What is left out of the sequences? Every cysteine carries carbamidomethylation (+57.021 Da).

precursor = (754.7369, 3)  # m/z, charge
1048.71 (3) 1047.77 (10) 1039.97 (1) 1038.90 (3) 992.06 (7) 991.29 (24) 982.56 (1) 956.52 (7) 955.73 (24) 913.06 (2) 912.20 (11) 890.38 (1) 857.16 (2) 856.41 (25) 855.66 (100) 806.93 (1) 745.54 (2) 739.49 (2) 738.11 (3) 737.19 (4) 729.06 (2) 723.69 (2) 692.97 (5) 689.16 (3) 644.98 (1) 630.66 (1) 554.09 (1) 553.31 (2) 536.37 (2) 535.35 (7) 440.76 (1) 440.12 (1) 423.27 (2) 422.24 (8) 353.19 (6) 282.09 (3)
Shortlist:
- [Delta:H(2)C(2)]-AAIASIPVGSFEAGASGRPGPAPR [35%]
Interpreted peaks:
ion	m/z
y18++	855.66
y20++	955.73
y21++	991.29
y22++	1047.77
b3	282.09
b4	353.19
b6-H2O	535.35
y19++ or b20++	912.20
b6-H2O isotope	536.37

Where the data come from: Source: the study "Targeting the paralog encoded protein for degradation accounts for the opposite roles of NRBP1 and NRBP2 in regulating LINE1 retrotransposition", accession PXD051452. Source species: Homo sapiens. Experimental condition: strain: MCF-7; material: cells; extract: immunoprecipitate, in-gel trypsin digest. Proteolytic enzyme: trypsin. Expect fragment mass errors of up to 0.5 m/z.